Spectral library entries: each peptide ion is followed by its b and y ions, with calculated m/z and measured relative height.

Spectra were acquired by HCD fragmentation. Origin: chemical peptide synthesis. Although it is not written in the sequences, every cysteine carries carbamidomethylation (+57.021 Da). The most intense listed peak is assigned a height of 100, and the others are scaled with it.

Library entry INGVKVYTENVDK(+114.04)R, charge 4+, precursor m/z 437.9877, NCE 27
175.119(17%) y1
209.132(2%) y2 2+
228.134(16%) b2
266.646(4%) y3 2+
285.156(7%) b3
316.180(7%) y4 2+
373.201(10%) y5 2+
417.257(46%) y2
488.246(12%) y7 2+
488.932(3%) y11 3+
507.939(13%) y12 3+
532.284(100%) y3
545.953(9%) y13 3+
559.796(14%) b10 2+
569.778(4%) y8 2+
619.312(12%) y9 2+
631.352(30%) y4
683.360(8%) y10 2+
745.395(42%) y5
761.405(21%) y12 2+
874.438(14%) y6
975.485(4%) y7
1004.541(6%) b9

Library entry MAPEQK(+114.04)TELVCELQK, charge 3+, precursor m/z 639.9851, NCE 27
147.113(14%) y1
203.085(42%) b2
275.171(8%) y2
339.168(5%) y5 2+
388.255(9%) y3
388.702(9%) y6 2+
400.192(4%) b6 2+
445.244(6%) y7 2+
515.237(3%) b8 2+
517.298(11%) y4
557.239(1%) b5
571.779(3%) b9 2+
677.329(74%) y5
681.358(5%) y10 2+
745.388(6%) y11 2+
776.397(53%) y6
799.377(3%) b6
809.909(3%) y12 2+
858.435(100%) y13 2+
889.481(32%) y7
893.954(14%) y14 2+
1018.524(14%) y8
1029.467(3%) b8
1119.571(10%) y9
1142.551(2%) b9

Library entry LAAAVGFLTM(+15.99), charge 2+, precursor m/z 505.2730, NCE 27
166.053(76%) y1
185.128(38%) b2
256.166(23%) b3
267.101(100%) y2
327.203(26%) b4
380.185(27%) y3
426.271(11%) b5
483.293(7%) b6
527.253(7%) y4
584.275(16%) y5
630.361(18%) b7
683.343(17%) y6
743.445(5%) b8
754.380(6%) y7
825.417(8%) y8

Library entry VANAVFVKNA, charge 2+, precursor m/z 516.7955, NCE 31
171.113(77%) b2
204.098(19%) y2
285.156(100%) b3
332.193(96%) y3
356.193(68%) b4
431.261(36%) y4
455.261(20%) b5
472.272(12%) b9 2+
578.330(94%) y5
602.330(12%) b6
677.398(66%) y6
701.398(7%) b7
748.435(23%) y7
862.478(50%) y8
933.515(27%) y9

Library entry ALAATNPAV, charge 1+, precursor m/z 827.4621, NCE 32
185.128(20%) b2
189.123(5%) y2
256.166(42%) b3
286.176(100%) y3
327.203(18%) b4
400.219(18%) y4
428.250(10%) b5
501.267(2%) y5
542.293(10%) b6
639.346(3%) b7
643.341(2%) y7
710.383(3%) b8

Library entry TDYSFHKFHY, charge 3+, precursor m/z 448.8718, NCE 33
182.081(50%) y1
217.082(42%) b2
319.140(84%) y2
366.185(66%) y5 2+
439.719(32%) y6 2+
466.208(52%) y3
483.235(100%) y7 2+
564.767(53%) y8 2+
594.303(56%) y4
622.280(42%) y9 2+
731.362(55%) y5
878.431(23%) y6
965.463(32%) y7

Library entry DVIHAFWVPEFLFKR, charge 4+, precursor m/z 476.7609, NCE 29
175.119(3%) y1
215.103(5%) b2
303.214(1%) y2
312.848(11%) y7 3+
328.187(4%) b3
355.721(4%) y5 2+
420.242(2%) y6 2+
435.219(3%) b7 2+
450.282(6%) y3
465.246(3%) b4
468.769(100%) y7 2+
518.303(7%) y8 2+
526.286(4%) y12 3+
536.283(6%) b5
563.366(5%) y4
563.980(10%) y13 3+
611.343(2%) y9 2+
683.351(12%) b6
710.435(15%) y5
720.395(4%) y11 2+
839.477(8%) y6
869.430(10%) b7
936.530(11%) y7
968.499(1%) b8